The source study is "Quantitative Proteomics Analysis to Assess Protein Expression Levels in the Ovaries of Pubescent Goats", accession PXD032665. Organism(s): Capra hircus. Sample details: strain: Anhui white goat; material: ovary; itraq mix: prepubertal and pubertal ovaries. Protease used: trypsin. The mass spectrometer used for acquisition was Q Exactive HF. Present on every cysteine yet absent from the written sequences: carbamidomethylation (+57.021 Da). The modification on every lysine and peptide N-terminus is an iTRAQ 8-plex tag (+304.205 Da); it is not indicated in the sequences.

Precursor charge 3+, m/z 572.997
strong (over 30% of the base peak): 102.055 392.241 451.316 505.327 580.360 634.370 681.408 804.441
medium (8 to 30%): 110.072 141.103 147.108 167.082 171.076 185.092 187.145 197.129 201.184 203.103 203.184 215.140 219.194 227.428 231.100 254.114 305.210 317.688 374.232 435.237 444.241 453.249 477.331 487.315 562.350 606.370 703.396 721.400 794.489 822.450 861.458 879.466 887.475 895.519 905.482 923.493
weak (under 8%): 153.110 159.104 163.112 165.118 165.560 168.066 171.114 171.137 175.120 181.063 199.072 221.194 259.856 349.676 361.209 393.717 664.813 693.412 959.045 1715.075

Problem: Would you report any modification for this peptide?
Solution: No reportable modification.

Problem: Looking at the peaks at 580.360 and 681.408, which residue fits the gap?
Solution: The spacing of 101.048 matches threonine (T), whose residue mass is 101.048.

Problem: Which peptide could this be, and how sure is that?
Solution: SLESTTLTEK, 0.99

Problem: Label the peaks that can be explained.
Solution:
102.055	imm. E
185.092	internal-TT-H2O
187.145	internal-TL-CO
197.129	internal-TL-H2O
203.103	internal-TT
215.140	internal-TL
305.210	intact tag
392.241	b1
451.316	y1
477.331	a2
487.315	b2-H2O
505.327	b2
562.350	y2-H2O
580.360	y2
606.370	a3
634.370	b3
681.408	y3
703.396	b4-H2O
721.400	b4
794.489	y4
804.441	b5-H2O
822.450	b5
905.482	b6-H2O
923.493	b6

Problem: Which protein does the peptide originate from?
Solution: Cysteine and glycine-rich protein 1 (A0A8C2NK01), residues 152 to 161 (shared; other genes: 4).

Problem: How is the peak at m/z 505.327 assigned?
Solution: At m/z 505.327: b2, corresponding to the first 2 residues (SL), charge 1+.

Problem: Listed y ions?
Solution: y1, y2, y3 and y4.

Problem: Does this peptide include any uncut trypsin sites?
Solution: Missed cleavages: none.